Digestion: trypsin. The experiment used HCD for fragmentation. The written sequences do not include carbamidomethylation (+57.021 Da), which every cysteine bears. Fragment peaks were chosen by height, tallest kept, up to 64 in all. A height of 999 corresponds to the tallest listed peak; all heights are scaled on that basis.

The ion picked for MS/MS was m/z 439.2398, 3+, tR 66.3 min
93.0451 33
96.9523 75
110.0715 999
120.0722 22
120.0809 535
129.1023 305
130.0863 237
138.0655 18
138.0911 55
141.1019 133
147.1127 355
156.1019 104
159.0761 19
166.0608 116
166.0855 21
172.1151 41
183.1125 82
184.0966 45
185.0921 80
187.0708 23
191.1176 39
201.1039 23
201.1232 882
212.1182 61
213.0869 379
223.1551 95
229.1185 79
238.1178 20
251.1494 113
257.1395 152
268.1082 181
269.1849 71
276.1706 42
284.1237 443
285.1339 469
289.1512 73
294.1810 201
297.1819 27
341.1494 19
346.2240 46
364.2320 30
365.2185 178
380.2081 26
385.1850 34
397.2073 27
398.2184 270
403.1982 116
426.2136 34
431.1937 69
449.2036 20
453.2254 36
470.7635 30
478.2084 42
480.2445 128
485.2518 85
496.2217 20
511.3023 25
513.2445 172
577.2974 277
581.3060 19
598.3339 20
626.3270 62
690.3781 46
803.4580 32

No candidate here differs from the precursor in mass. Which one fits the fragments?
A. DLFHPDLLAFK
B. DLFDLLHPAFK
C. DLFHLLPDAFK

C, that is, DLFHLLPDAFK. In terms of matched b and y ions, the counts are 8 for A, 6 for B and 13 for C.

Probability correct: 99%
Fragment annotation: immonium H at 110.07 | immonium F at 120.08 | y1-H2O at 129.10 | y1-NH3 at 130.09 | y1 at 147.11 | internal-DA-CO at 159.08 | y3²⁺ at 183.11 | internal-PD-CO at 185.09 | internal-DA at 187.07 | a2 at 201.12 | internal-PD at 213.09 | internal-HL-CO at 223.16 | b2 at 229.12 | internal-HL at 251.15 | internal-FH-CO at 257.14 | y2-H2O at 276.17 | internal-PDA at 284.12 | internal-FH at 285.13 | y5²⁺ at 289.15 | y2 at 294.18 | internal-HLL at 364.23 | y3 at 365.22 | internal-LPDA at 397.21 | internal-LFH at 398.22 | internal-PDAF at 431.19 | y8²⁺ at 470.76 | y4 at 480.24 | a4 at 485.25 | internal-LFHL at 511.30 | b4 at 513.24 | y5 at 577.30 | a5 at 598.33 | b5 at 626.33 | y6 at 690.38 | y7 at 803.46